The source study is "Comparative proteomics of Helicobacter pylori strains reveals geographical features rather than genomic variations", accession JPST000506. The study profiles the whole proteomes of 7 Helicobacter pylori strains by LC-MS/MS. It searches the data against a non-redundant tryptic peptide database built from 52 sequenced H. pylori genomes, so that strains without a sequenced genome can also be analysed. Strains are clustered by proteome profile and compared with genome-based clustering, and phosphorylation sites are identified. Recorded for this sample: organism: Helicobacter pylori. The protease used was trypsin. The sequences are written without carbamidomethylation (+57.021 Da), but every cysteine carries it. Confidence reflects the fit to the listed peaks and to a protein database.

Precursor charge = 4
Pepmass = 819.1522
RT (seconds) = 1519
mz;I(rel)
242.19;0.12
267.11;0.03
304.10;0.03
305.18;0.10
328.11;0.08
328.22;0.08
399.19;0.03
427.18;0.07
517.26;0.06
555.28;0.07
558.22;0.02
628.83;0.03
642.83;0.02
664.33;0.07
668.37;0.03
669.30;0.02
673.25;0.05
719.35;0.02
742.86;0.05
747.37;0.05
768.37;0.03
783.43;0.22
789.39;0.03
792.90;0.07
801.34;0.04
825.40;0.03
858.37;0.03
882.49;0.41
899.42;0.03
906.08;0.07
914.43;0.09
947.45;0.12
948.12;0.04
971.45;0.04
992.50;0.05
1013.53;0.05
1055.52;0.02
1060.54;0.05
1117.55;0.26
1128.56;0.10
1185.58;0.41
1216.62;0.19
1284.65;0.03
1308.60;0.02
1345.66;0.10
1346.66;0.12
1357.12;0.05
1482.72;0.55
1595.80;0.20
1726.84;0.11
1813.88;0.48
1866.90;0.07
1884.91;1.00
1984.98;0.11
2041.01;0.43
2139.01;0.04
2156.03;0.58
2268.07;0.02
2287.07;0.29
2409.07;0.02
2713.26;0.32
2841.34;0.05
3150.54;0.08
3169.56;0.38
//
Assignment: no confident match
Observed mass: 3272.580 Da